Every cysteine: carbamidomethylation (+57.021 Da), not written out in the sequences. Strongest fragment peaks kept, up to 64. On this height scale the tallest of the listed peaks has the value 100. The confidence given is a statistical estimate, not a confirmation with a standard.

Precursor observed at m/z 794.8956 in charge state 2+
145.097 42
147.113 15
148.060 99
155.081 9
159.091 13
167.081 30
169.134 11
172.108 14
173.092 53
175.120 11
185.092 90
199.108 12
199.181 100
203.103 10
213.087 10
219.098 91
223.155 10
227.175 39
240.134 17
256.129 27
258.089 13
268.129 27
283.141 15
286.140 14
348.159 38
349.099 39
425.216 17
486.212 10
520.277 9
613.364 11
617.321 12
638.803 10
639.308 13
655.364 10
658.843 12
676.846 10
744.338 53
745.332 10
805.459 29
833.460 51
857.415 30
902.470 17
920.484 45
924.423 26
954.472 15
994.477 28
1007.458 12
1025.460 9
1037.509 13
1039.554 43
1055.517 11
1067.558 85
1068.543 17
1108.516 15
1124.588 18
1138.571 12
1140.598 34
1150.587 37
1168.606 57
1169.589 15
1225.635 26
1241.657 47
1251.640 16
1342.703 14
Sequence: ILTERGYSFTTTAE
Assignment confidence: 99%
Modified residues: none
Elemental formula: C70H109N17O25
Share of listed intensity explained: 44%
Backbone bonds with an ion: 8 of 13
Cleavage: one end was not made by the enzyme
Stretches of unproven order: T3-R5, G6-Y7
Fragment assignments:
* 148.06 = y1
* 219.10 = y2
* 227.18 = b2
* 613.36 = b5
* 833.46 = b7
* 920.48 = b8
* 1067.56 = b9
* 1168.61 = b10
* 902.47 = b8-H2O
* 1150.59 = b10-H2O
* 1251.64 = b11-H2O
* 676.85 = b12-H2O^2+
* 199.18 = a2
* 805.46 = a7
* 1039.55 = a9
* 1140.60 = a10

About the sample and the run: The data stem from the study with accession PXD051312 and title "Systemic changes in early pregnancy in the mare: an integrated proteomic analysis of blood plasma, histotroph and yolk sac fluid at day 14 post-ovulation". The specimen is from Equus caballus. Cleavage enzyme: trypsin. Fragmentation used: HCD.